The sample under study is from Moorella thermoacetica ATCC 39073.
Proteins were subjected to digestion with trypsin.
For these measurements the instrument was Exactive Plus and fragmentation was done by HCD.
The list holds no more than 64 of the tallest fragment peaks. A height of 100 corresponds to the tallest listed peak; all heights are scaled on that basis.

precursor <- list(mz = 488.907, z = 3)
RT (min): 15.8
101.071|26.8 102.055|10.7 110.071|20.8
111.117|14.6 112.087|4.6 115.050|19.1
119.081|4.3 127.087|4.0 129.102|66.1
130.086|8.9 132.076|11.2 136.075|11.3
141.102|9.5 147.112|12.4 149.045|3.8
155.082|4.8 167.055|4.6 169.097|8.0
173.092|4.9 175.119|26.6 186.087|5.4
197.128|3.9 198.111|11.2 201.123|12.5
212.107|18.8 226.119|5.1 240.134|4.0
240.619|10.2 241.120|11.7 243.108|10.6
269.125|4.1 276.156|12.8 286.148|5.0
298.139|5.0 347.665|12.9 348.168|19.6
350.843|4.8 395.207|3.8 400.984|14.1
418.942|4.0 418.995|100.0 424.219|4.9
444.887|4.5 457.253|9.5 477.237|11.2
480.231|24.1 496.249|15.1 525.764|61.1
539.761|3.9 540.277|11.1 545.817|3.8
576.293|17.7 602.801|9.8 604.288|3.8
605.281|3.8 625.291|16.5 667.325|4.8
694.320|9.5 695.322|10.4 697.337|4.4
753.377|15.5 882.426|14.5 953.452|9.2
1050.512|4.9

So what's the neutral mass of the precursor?
(m/z − 1.00728) × 3 = 1463.699 Da.

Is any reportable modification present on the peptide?
None.

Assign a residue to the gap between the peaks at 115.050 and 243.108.
They sit 128.058 apart, and that matches glutamine (Q) (residue mass 128.059).

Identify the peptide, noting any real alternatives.
GGQATPAEKETYGR
Est. probability: 0.99

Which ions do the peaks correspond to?
| m/z | ion |
|---|---|
| 101.071 | Q immonium |
| 102.055 | E immonium |
| 112.087 | R-NH3 immonium |
| 115.050 | b2 |
| 136.075 | Y immonium |
| 175.119 | y1 |
| 243.108 | b3 |
| 298.139 | internal PAE |
| 395.207 | y3 |
| 477.237 | y8 2+ |
| 496.249 | y4 |
| 525.764 | y9 2+ |
| 576.293 | y10 2+ |
| 602.801 | y11-H2O 2+ |
| 625.291 | y5 |
| 667.325 | y12-NH3 2+ |
| 694.320 | b8-H2O |
| 753.377 | y6 |
| 882.426 | y7 |
| 953.452 | y8 |
| 1050.512 | y9 |